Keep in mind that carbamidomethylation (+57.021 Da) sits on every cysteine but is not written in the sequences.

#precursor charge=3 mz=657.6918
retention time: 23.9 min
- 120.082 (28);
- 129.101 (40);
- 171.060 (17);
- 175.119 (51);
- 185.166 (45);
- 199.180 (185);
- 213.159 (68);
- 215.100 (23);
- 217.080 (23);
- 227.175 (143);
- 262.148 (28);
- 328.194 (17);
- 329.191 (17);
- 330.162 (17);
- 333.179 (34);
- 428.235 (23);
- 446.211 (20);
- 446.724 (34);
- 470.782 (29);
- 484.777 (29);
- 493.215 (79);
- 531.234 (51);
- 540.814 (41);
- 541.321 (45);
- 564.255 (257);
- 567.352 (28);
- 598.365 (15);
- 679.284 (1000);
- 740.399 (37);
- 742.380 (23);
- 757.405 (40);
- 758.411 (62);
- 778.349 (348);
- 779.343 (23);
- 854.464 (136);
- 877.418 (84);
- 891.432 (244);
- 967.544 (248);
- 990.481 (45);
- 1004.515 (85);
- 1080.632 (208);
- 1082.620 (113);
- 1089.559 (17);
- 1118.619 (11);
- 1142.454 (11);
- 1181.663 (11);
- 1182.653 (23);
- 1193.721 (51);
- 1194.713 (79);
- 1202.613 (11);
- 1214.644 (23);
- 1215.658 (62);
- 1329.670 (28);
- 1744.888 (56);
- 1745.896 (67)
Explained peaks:
175.12 y1
262.15 y2
493.22 y4
564.26 y5
679.28 y6
778.35 y7
891.43 y8
1004.52 y9
1214.64 y11
1329.67 y12
1744.89 y16
227.18 b2
757.41 b7
854.46 b8
967.54 b9
1080.63 b10
540.81 b10++
1193.72 b11
199.18 a2
185.17 int. LV-CO
213.16 int. LV
217.08 int. SE
330.16 int. ISE
541.32 b10++ 13C
1745.90 y16 13C
Suggested sequence: LISEAKDPIILVDACASR
Confidence: 99%
Other candidates: none
Chemical formula: C85H147N23O28S | Error: +1.5 ppm | Explained intensity: 78% | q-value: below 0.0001

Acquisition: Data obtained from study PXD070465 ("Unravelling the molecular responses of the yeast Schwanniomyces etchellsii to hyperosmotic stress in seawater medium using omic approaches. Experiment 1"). Conditions of this sample: organism: Schwanniomyces etchellsii; strain: CECT 11406; material: yeast cells. Protein cleavage by trypsin. Instrument used: TripleTOF 6600+.